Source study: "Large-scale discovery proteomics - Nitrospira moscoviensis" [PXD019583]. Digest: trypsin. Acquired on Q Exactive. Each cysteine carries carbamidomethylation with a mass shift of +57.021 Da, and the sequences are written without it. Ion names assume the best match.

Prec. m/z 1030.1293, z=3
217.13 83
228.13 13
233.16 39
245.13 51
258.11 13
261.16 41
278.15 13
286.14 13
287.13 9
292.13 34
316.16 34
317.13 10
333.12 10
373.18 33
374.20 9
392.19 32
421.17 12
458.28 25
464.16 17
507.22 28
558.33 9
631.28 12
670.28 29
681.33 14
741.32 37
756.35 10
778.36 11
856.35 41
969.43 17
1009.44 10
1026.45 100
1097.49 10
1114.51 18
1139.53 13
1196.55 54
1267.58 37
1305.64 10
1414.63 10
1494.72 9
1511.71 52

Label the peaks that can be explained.
int(PF-28)	217.13
int(GIG)	228.13
a2	233.16
int(PF)	245.13
int(QE)	258.11
b2	261.16
y2	278.15
int(GID)	286.14
int(TGQ)	287.13
int(YQ)	292.13
int(PFA)	316.16
int(MGQ)	317.13
int(GQM(+15.99))	333.12
int(QPF)	373.18
y3	392.19
int(YQE)	421.17
int(GQM(+15.99)M)	464.16
y4	507.22
y5	670.28
b5	681.33
y6	741.32
y14^2	756.35
y7	856.35
y8	969.43
y9-17	1009.44
y9	1026.45
b9-17	1097.49
b9	1114.51
y10	1139.53
y11	1196.55
y12	1267.58
y25^2	1414.63
y14	1511.71

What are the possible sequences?
  FLYQEFTGQM(+15.99)MGQPFAGIGIDAYDNMK: 0.85
  FLYQEFTGQMM(+15.99)GQPFAGIGIDAYDNMK: 0.15

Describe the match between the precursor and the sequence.
Theory gives m/z 1030.1345; the error is then -5.0 ppm.

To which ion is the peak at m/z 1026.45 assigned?
m/z 1026.45 is due to y9, that is, the last 9 residues (GIDAYDNMK), charge 1+.

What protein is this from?
DUF1579 domain-containing protein (NITMOv2_0449, A0A0K2G7H0), residues 91 to 117.